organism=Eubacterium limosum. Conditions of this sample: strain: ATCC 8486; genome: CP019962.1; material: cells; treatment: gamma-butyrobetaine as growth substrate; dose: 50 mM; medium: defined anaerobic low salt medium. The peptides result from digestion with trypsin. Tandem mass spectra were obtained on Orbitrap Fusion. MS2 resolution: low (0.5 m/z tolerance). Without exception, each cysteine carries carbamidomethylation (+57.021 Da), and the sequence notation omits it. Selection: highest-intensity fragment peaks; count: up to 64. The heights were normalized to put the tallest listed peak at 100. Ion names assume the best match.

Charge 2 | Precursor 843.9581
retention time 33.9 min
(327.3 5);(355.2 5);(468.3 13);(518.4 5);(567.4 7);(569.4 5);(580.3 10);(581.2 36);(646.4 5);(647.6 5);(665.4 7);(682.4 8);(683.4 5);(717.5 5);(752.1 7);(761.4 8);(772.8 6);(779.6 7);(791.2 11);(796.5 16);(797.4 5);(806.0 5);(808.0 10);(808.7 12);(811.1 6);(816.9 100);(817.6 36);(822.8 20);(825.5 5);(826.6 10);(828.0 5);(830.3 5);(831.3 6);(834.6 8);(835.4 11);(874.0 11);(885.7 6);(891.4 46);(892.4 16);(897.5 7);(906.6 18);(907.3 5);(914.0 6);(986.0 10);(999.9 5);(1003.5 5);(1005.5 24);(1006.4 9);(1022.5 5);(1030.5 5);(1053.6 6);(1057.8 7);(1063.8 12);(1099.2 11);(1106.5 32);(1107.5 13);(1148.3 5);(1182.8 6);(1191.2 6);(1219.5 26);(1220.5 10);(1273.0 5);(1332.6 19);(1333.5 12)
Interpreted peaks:
mz,ion
891.4,y7
581.2,b6
1106.5,y9
1219.5,y10
1005.5,y8
1332.6,y11
796.5,b8
892.4,y7 13C
1107.5,y9 13C
468.3,b5
808.7,y14++
1333.5,y11 13C
1220.5,y10 13C
1006.4,y8 13C
682.4,b7
779.6,b8-NH3
665.4,y5
797.4,b8 13C
327.3,a4
355.2,b4
1022.5,b10
Match: AIGIIITNPEFEDVR (confidence 99%)
Molecular formula: C76H123N19O24
Monoisotopic mass: 1685.8988 Da
Mass error: +1.7 ppm
Explained intensity: 42%
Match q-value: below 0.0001